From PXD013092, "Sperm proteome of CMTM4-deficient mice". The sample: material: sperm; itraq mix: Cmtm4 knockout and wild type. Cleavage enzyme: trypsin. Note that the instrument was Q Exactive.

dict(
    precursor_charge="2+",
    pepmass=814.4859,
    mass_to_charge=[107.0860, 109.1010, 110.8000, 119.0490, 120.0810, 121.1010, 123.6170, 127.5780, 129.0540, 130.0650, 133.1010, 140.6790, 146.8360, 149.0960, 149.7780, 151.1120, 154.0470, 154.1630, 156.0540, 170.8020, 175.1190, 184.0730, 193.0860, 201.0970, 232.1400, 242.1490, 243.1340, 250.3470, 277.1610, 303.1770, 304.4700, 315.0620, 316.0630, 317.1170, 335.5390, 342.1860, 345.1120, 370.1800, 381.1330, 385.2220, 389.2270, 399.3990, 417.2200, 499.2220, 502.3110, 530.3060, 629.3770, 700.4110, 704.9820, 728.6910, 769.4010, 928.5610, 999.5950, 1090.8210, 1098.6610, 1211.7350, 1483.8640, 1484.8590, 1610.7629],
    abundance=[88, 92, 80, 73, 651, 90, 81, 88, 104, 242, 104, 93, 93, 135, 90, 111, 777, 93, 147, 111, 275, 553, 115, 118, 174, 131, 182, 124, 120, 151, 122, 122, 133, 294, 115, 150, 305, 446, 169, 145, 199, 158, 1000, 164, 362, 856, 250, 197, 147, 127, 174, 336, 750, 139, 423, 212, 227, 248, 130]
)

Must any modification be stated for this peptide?
Yes, this peptide has an iTRAQ 4-plex tag on the N-terminus.

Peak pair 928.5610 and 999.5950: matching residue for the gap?
Gap: 71.0340 | Match: alanine (A) | Residue mass: 71.0371

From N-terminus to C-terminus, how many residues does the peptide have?
A total of 15 residues.

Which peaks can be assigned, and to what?
m/z 175.1190: y1
m/z 232.1400: b1
m/z 242.1490: internal VAA
m/z 303.1770: b2
m/z 385.2220: y3-NH3
m/z 389.2270: a3
m/z 417.2200: b3
m/z 502.3110: a4
m/z 530.3060: b4
m/z 629.3770: b5
m/z 700.4110: b6
m/z 928.5610: y9
m/z 999.5950: y10
m/z 1098.6610: y11
m/z 1211.7350: y12

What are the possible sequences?
[iTRAQ4plex]-SANLVAATLGAILNR
Probability correct: 99%

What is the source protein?
Hexokinase-1 (Hk1, P17710), residues 438 to 452.

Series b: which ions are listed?
b1, b2, b3, b4, b5 and b6.

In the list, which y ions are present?
y1, y9, y10, y11 and y12.